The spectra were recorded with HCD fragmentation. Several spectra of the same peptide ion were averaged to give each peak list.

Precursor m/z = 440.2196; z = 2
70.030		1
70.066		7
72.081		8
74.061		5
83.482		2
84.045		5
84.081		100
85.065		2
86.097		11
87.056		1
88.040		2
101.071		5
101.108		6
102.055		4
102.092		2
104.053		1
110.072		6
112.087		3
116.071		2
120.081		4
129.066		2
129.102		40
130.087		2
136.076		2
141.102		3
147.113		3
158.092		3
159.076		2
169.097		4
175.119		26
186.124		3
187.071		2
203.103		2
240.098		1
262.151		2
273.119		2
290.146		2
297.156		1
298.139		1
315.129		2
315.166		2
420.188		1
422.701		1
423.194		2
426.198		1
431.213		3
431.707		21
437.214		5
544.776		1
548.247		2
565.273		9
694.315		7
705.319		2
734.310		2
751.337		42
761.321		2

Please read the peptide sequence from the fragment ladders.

Precursor: m/z 440.2196; charge: 2+; neutral mass: 878.425 Da.

The y-ion series, read from the C-terminus, with a start of 19.018 (water plus a proton):
y1 175.119: +156.101 = R
y2 290.146: +115.027 = D
y3 437.214: +147.068 = F
y4 565.273: +128.059 = Q
y5 694.315: +129.042 = E
y6 751.337: +57.022 = G
What remains between the final y ion and the whole peptide (MH+)? 128.09 = K

b series, N-terminal end first, starting from the mass of a proton (1.007):
b2 186.124: +185.117 = maybe G + K; order not shown
b3 315.166: +129.042 = E
b 705.319: +390.153 = a stretch that the mass alone does not identify
Whole peptide (MH+, less water) minus the last b ion: 156.10 = R

The spectrum is assigned to KGEQFDR, calculated mass 878.425 Da.

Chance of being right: 99%
Annotated peaks:
- imm. E-H2O, 84.045
- imm. K-NH3, 84.081
- imm. D, 88.040
- imm. Q, 101.071
- a1+, 101.108
- imm. E, 102.055
- imm. R-NH3, 112.087
- imm. F, 120.081
- y1-NH3+, 158.092
- b2-NH3+, 169.097
- y1+, 175.119
- b2+, 186.124
- y2-NH3+, 273.119
- y2+, 290.146
- b3-H2O+, 297.156
- b3-NH3+, 298.139
- internal GEQ, 315.129
- b3+, 315.166
- y3-NH3+, 420.188
- b4-NH3+, 426.198
- precursor-H2O++, 431.213
- precursor-NH3++, 431.707
- y3+, 437.214
- y4-NH3+, 548.247
- y4+, 565.273
- y5+, 694.315
- b6+, 705.319
- y6-NH3+, 734.310
- y6+, 751.337